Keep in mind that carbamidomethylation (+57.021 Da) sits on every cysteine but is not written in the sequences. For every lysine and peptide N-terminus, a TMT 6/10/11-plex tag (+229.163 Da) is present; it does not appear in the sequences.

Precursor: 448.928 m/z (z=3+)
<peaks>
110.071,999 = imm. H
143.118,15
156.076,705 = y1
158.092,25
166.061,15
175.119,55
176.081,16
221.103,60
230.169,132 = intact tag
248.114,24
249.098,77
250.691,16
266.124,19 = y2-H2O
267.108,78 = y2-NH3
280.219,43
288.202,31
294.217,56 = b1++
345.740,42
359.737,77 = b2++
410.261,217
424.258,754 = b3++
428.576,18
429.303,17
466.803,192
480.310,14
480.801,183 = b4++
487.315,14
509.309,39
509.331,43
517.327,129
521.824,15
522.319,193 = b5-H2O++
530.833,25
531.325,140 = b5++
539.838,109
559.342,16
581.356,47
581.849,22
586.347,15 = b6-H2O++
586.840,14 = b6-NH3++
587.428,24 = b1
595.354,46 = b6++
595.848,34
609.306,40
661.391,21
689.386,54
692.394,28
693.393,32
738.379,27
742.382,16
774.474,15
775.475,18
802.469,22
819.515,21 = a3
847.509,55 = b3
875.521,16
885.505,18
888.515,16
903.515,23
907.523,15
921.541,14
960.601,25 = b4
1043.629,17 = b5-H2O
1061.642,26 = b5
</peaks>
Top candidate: KMEITQH (0.95)
Bond coverage: 6 of 6
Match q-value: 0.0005
Cleavage: one end was not made by the enzyme

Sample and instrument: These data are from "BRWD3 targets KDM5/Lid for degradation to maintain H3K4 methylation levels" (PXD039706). Source organism: Drosophila melanogaster. Proteins were subjected to digestion with trypsin. Run on Orbitrap Fusion, fragmented with HCD.